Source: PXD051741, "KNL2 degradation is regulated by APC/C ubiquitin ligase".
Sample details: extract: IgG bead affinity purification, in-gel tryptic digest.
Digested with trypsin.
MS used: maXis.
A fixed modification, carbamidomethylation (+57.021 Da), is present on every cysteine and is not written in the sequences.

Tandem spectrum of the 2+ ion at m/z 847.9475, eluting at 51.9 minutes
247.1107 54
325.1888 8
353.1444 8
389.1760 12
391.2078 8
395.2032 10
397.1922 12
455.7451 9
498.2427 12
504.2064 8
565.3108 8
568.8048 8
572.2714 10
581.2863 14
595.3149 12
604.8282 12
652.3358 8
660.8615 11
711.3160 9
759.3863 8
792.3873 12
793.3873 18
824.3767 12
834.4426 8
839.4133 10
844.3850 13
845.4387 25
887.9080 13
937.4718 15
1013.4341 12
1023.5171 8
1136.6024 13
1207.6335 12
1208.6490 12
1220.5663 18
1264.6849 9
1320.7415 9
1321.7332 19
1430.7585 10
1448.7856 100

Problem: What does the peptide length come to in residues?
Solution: A total of 17 residues.

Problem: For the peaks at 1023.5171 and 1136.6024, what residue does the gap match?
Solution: A difference of 113.0853 is observed; it matches leucine or isoleucine (L/I), residue mass 113.0841.

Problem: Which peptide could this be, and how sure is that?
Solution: SHLGSLGVTGNLALQPM
Reliability: firm

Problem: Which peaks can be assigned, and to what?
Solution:
- y2+, 247.1107
- b4+, 395.2032
- b12++, 568.8048
- b6+, 595.3149
- b7+, 652.3358
- b14++, 660.8615
- b9-H2O+, 834.4426
- b11+, 1023.5171
- b12+, 1136.6024
- b13+, 1207.6335
- b14+, 1320.7415
- b15-H2O+, 1430.7585
- b15+, 1448.7856